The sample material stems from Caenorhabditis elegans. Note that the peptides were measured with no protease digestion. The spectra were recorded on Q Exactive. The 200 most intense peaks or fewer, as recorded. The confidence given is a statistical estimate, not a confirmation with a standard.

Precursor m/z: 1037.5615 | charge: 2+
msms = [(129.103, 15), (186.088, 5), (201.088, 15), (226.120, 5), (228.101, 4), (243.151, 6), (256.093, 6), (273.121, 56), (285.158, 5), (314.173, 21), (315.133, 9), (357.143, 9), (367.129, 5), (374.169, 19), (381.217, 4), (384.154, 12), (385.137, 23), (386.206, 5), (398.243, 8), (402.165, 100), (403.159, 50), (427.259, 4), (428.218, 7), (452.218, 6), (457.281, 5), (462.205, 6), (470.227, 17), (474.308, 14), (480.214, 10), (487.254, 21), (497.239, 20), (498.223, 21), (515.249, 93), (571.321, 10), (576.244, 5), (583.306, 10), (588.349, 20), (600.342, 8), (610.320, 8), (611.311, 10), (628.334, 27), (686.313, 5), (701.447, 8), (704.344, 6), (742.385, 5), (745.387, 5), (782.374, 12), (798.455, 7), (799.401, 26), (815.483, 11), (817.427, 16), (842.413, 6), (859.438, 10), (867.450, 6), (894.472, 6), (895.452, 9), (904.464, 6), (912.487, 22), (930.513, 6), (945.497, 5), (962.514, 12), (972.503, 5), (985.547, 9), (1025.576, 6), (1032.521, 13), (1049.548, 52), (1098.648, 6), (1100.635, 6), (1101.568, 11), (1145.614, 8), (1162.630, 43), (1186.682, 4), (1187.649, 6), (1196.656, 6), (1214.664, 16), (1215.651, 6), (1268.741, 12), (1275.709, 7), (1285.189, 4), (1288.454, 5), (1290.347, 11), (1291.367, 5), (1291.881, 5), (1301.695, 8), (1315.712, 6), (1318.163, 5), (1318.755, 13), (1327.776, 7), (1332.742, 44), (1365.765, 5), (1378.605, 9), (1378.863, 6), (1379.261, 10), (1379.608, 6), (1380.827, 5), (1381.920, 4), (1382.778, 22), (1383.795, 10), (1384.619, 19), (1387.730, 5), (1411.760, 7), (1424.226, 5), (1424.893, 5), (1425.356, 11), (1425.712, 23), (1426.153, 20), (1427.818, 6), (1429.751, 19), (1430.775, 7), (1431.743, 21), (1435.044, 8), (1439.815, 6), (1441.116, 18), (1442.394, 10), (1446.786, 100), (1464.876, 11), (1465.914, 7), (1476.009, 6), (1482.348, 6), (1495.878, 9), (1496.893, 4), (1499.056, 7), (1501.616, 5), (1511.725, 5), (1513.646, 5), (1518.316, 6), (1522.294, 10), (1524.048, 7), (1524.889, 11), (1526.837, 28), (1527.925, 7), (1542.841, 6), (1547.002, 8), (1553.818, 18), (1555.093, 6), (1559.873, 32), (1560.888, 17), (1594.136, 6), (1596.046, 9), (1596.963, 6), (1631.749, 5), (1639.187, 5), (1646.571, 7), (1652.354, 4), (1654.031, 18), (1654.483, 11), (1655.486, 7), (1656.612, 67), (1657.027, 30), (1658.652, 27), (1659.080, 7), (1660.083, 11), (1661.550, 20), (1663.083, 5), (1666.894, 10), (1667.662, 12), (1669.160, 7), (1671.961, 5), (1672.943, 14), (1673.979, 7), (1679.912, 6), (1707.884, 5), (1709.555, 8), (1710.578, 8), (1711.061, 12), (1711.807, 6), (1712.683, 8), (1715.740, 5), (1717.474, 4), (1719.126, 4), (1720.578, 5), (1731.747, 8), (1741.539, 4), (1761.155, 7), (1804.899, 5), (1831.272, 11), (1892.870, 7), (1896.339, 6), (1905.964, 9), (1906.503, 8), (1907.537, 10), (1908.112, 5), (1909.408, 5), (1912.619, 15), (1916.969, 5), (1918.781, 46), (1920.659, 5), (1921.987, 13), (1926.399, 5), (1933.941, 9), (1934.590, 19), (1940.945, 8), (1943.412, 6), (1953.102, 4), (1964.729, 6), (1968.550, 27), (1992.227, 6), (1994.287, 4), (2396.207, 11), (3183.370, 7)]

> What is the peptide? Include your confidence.
- SNAELINGLLSM[Oxidation]NLNKLSGA-[Amidated] - high, 90%

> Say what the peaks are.
y5: 474.31
y6: 588.35
y8: 815.48
y9: 962.51
y10: 1049.55
y11: 1162.63
y12: 1275.71
y13: 1332.74
y14: 1446.79
y15: 1559.87
y16: 1672.94
b3: 273.12
b4: 402.17
b5: 515.25
b6: 628.33
b7: 742.39
b8: 799.40
b9: 912.49
b10: 1025.58
y5-NH3: 457.28
y6-NH3: 571.32
y8-NH3: 798.46
y9-NH3: 945.50
y10-CH4SO: 985.55
y10-NH3: 1032.52
y11-NH3: 1145.61
y13-CH4SO: 1268.74
y13-NH3: 1315.71
y14-CH4SO: 1382.78
y14-NH3: 1429.75
y15-CH4SO: 1495.88
y15-NH3: 1542.84
b3-NH3: 256.09
b4-H2O: 384.15
b4-NH3: 385.14
b5-H2O: 497.24
b5-NH3: 498.22
b6-H2O: 610.32
b6-NH3: 611.31
b8-NH3: 782.37
b9-H2O: 894.47
b9-NH3: 895.45
a4: 374.17
a5: 487.25
a6: 600.34
internal NA: 186.09
internal AE: 201.09
internal ING: 285.16
internal AEL: 314.17
internal NAE: 315.13
internal LING: 398.24
internal AELI: 427.26
internal NAEL: 428.22
internal LSM[Oxidation]N: 462.21
y15-CH4SO 13C: 1496.89
y15 13C: 1560.89